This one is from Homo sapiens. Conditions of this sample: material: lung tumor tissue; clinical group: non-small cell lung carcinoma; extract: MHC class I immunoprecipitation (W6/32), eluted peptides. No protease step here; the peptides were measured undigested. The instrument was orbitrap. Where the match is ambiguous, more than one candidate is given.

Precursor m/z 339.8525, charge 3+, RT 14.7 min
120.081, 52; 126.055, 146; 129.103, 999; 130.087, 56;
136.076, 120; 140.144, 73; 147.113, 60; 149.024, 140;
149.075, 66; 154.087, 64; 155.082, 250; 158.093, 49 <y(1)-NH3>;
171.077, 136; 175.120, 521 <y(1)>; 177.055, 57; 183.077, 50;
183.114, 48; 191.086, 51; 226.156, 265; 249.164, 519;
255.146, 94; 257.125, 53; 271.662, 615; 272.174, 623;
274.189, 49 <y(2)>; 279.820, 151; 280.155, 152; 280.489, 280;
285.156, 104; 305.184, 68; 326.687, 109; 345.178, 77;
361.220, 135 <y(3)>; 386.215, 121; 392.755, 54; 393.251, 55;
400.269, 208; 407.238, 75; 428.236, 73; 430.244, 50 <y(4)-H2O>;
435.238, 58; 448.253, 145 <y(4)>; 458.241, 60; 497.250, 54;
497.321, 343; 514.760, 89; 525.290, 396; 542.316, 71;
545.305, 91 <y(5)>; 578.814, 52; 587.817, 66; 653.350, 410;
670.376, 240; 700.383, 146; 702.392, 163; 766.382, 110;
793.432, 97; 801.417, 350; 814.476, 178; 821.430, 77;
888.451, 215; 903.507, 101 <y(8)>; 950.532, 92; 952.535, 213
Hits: {"NTRTPSSVR": "probable"}
Mods: none | Formula: C40H72N16O15 | Calculated monoisotopic mass: 1016.5363 Da | Explained intensity: 11% | Species: Homo sapiens | Precursor neutral mass: 1016.536 Da | Stretches of unproven order: T2-T4